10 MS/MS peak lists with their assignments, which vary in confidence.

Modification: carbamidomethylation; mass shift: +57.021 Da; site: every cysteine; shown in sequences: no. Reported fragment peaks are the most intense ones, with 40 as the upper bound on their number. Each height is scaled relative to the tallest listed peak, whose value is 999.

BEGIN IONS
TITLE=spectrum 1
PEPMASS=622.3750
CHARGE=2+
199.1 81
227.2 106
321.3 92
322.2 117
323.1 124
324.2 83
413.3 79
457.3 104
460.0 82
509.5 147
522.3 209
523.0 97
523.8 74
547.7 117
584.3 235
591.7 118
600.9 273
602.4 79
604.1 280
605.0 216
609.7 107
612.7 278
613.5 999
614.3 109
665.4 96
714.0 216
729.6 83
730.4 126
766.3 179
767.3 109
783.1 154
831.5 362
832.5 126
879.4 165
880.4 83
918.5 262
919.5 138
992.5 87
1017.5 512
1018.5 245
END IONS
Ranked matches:
  IIVSPGIFLER (about even, 45%)
  something else (about even, 55%)
Neutral mass: 1242.735 Da
Peak annotations:
prec-H2O++ 613.5
y_9 1017.5
y_7 831.5
y_8 918.5
y_9 13C 1018.5
y_9++ 509.5
y_8 13C 919.5
y_7 13C 832.5
b_2 227.2
y_8++ 460.0
a_2 199.1
b_4 413.3

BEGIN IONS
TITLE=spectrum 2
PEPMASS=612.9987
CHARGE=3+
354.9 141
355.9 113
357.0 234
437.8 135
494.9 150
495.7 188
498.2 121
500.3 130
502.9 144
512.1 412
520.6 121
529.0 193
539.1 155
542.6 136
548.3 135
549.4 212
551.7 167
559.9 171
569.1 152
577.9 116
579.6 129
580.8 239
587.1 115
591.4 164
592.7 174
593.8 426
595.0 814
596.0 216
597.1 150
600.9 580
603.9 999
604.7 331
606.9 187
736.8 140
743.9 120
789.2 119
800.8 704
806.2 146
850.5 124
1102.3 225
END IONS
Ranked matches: no reliable match
Neutral mass: 1835.974 Da

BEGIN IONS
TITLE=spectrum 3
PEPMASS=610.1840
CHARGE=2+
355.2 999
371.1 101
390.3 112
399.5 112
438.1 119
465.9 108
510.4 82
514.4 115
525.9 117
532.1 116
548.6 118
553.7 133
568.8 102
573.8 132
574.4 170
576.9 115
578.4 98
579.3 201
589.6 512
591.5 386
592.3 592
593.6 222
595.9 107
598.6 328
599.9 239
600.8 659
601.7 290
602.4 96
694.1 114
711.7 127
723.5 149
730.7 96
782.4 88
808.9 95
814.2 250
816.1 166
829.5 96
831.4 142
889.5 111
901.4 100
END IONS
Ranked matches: unassigned
Neutral mass: 1218.353 Da

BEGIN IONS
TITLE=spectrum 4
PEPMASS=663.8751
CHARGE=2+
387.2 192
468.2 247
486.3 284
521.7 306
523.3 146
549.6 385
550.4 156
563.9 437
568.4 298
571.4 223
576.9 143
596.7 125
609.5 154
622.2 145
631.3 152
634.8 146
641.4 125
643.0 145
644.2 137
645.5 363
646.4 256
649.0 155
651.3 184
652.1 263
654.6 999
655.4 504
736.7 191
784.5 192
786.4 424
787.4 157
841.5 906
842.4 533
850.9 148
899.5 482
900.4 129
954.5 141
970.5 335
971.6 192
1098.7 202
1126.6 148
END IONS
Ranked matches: not identified
Neutral mass: 1325.736 Da

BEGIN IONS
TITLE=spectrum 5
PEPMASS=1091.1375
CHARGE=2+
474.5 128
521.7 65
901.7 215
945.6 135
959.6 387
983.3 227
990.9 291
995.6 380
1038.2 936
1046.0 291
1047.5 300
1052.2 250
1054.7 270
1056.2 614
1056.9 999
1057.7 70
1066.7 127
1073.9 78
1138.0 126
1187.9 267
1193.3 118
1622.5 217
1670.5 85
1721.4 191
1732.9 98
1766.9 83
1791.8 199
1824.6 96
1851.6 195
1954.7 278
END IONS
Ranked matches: unidentified
Neutral mass: 2180.260 Da

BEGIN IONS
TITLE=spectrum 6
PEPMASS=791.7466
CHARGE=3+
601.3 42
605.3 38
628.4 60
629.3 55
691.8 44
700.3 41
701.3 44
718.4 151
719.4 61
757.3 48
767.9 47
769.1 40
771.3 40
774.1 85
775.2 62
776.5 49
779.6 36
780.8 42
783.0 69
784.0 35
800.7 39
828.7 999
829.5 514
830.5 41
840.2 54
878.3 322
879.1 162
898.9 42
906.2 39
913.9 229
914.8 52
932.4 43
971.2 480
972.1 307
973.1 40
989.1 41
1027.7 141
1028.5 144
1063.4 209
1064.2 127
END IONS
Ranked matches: none found
Neutral mass: 2372.218 Da

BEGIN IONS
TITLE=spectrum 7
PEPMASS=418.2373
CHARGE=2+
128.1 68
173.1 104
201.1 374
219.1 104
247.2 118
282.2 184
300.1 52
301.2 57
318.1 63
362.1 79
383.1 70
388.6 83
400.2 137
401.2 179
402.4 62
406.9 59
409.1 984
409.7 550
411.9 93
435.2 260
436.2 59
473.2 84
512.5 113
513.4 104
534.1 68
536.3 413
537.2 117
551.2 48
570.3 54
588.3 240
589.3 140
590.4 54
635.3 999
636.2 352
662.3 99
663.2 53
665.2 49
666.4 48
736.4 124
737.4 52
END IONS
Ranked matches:
  VTVTPYR (more likely than not, 70%)
  something else (less likely, 30%)
Neutral mass: 834.460 Da
Peak annotations:
y_5 635.3
prec-H2O++ 409.1
y_4 536.3
b_2 201.1
y_5 13C 636.2
y_3 435.2
b_3-H2O 282.2
b_4 401.2
y_6 736.4
y_4 13C 537.2
a_2 173.1
b_4-H2O 383.1
y_5++ 318.1
y_3 13C 436.2
y_6 13C 737.4
b_3 300.1

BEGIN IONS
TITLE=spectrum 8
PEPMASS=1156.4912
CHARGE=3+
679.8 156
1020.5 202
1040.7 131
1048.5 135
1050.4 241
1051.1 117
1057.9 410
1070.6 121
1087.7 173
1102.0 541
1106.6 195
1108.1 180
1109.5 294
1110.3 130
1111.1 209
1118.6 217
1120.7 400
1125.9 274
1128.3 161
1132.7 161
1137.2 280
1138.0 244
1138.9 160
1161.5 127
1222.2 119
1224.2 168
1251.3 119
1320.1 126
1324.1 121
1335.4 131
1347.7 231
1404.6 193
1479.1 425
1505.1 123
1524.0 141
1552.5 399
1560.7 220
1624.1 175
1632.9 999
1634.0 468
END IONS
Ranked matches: none found
Neutral mass: 3466.452 Da

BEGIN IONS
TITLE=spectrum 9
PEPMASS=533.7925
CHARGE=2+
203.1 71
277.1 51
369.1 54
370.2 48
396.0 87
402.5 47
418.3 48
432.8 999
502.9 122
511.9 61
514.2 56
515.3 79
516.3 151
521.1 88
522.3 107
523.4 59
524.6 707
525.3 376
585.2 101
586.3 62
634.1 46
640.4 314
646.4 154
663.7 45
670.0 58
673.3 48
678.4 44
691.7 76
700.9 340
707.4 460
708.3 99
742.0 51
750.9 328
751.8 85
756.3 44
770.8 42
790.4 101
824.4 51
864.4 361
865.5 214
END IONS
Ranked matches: not identified
Neutral mass: 1065.570 Da

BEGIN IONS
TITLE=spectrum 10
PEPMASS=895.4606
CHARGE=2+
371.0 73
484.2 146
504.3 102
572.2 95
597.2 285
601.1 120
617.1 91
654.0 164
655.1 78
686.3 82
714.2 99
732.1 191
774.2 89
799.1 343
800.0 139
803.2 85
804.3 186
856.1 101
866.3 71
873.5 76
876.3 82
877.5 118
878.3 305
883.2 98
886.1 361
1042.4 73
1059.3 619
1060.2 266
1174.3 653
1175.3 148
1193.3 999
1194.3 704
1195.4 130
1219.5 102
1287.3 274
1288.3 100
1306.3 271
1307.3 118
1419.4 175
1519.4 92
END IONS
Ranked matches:
  GDVVILPAFGAALDEM[+15.9949]R (about even, 40%)
  something else (about even, 60%)
Neutral mass: 1788.907 Da
Peak annotations:
y_11 1193.3
y_11 13C 1194.3
prec-H2O++ 886.1
y_8 878.3
b_6 597.2
y_12 1306.3
y_6-H2O 732.1
y_7-NH3 804.3
y_13 1419.4
y_12++ 654.0
b_5 484.2
y_12 13C 1307.3
y_9-H2O++ 504.3
y_7-H2O 803.2
b_4 371.0

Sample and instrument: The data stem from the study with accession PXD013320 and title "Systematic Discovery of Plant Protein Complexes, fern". Sample from Ceratopteris richardii. Frozen fronds powdered, extracted in Tris/NaCl/NP40 buffer, fractionated by SEC (BioSep SEC-s4000), SP3 bead digestion with trypsin, C18 desalting, Orbitrap Fusion data-dependent CID, 75 min gradient. The protease here was trypsin. Measurements were performed with Orbitrap Fusion as the instrument. Low-resolution MS/MS; allow 0.5 m/z on fragment masses.